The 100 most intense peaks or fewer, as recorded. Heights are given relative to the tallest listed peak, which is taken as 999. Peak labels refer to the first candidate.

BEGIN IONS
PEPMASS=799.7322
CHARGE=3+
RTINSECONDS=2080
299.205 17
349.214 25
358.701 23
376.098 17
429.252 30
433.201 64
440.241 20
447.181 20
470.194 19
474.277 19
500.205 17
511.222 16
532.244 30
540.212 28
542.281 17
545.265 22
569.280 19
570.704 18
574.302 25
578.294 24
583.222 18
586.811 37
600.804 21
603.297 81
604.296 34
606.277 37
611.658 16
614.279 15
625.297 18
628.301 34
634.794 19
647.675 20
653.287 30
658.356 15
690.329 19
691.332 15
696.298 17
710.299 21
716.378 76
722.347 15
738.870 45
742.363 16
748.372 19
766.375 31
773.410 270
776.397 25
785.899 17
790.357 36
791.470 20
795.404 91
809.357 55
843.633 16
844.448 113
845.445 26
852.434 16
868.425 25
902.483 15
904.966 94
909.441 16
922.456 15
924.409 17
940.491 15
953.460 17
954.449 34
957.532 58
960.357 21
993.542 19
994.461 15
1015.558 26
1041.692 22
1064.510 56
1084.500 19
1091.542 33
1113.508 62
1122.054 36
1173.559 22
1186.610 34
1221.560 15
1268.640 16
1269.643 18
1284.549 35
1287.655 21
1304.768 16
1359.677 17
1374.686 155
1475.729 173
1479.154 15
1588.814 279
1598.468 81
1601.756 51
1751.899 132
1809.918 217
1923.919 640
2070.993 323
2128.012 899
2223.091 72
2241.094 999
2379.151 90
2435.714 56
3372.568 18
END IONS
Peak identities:
358.701 → y5(2+)
440.241 → y3
474.277 → b5
578.294 → y11-NH3(2+)
586.811 → y11(2+)
603.297 → y4
604.296 → y4 M+1
628.301 → b7-H2O
716.378 → y5
773.410 → y6
785.899 → y15-H2O(2+)
844.448 → y7
845.445 → y7 M+1
904.966 → y17(2+)
922.456 → b9
940.491 → y8-NH3
953.460 → y18-H2O(2+)
957.532 → y8
1064.510 → y20(2+)
1269.643 → y12-H2O
1287.655 → y12
1374.686 → y13
1475.729 → y14
1588.814 → y15
1751.899 → y16
1923.919 → y18
2070.993 → y19
2128.012 → y20
2223.091 → b22
2241.094 → y21
Peptide: GVLGFDGYITSDSGAIAGIYHQR [very high]
Modified residues: none; Molecular formula: C107H161N29O34; Calculated monoisotopic mass: 2396.1761 Da; Bonds covered: 18 of 22; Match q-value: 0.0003; Measured neutral mass: 2396.175 Da; Residues the ladder does not order: G1-V2, S13-A15, H21-Q22

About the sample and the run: organism=Phytophthora nicotianae. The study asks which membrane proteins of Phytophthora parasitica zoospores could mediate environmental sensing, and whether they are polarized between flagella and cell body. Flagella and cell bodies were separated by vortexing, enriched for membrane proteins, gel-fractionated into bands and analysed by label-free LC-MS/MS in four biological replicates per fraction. Experimental condition: material: zoospore cell body membrane fraction; time: zoospore stage; medium: V8 liquid medium, then 2% water agar for 7 days, zoospores released in water; extract: membrane-enriched (Mem-PER), SDS-PAGE gel band in-gel tryptic digest. Digestion was done with trypsin. Measured on timsTOF Pro.